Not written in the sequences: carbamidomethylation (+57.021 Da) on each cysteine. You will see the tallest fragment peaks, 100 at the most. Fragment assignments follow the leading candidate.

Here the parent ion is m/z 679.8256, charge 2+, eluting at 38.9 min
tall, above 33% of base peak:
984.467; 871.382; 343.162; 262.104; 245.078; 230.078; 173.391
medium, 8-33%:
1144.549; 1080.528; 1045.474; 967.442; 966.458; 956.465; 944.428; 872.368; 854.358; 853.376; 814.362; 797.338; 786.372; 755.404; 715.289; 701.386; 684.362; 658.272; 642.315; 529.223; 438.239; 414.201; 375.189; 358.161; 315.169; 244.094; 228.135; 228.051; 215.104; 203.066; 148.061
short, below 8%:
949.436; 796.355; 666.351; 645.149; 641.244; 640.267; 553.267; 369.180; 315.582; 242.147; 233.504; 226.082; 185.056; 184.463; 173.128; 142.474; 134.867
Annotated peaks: y1+ (148.061), y2+ (262.104), y3+ (375.189), y7+ (701.386), b2+ (230.078), b3+ (343.162), b4+ (414.201), b5+ (529.223), b6+ (658.272), b7+ (715.289), b8+ (814.362), b9+ (871.382), b10+ (984.467), y2-H2O+ (244.094), y2-NH3+ (245.078), y3-NH3+ (358.161), y7-NH3+ (684.362), b6-NH3+ (641.244), b8-H2O+ (796.355), b8-NH3+ (797.338), b9-H2O+ (853.376), b9-NH3+ (854.358), b10-H2O+ (966.458), b10-NH3+ (967.442), b11-NH3+ (1080.528), a3+ (315.169), internal NL (228.135)
First choice: DNLADEGVGLINE
P(correct): 99%
Mods: none | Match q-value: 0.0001 | Species: Ferrimicrobium acidiphilum | Observed mass: 1357.637 Da | Stretches of unproven order: D1-N2

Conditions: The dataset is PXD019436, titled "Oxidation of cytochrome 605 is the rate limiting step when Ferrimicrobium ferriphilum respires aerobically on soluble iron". Sample organism: Ferrimicrobium acidiphilum DSM 19497. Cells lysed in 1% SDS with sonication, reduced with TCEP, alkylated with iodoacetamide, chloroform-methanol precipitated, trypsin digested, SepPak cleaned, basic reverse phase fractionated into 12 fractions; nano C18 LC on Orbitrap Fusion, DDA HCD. The sample: run type: fraction series; strain: DSM 19497; material: cells; fraction: basic reverse phase fraction 02. Enzyme used for proteolysis: trypsin. These are HCD spectra acquired on Orbitrap Fusion.